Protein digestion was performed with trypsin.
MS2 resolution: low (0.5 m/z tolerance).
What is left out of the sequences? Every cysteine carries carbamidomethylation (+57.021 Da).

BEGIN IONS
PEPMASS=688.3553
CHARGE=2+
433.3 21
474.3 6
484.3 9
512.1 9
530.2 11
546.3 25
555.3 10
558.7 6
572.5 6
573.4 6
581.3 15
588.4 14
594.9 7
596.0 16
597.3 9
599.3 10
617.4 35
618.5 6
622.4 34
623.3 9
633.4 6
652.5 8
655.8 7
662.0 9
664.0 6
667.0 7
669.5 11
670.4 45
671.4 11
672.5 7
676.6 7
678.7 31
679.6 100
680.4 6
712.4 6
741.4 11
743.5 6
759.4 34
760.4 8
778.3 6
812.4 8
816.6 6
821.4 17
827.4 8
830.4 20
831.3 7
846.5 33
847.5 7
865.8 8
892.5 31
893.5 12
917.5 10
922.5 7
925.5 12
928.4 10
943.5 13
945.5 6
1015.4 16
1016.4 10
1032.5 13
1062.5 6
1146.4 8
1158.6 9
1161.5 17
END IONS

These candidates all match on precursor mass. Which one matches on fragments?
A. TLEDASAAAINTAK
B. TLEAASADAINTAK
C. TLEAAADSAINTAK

Candidate A: TLEDASAAAINTAK. Matched b and y fragment ions: 13 for A, 11 for B and 11 for C.

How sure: 0.99
Peak labels: y4 433.3; b5-H2O 512.1; b5 530.2; y5 546.3; y12 2+ 581.3; b6-H2O or y6-H2O 599.3; y6 617.4; y6 isotope 618.5; p-H2O 2+ 679.6; y8-H2O or b8-H2O 741.4; y8 759.4; y8 isotope 760.4; b9-H2O 812.4; b9 830.4; b9 isotope 831.3; y9 846.5; y9 isotope 847.5; y10 917.5; b10-H2O 925.5; b10 943.5; y11 1032.5; b12 1158.6; y12 1161.5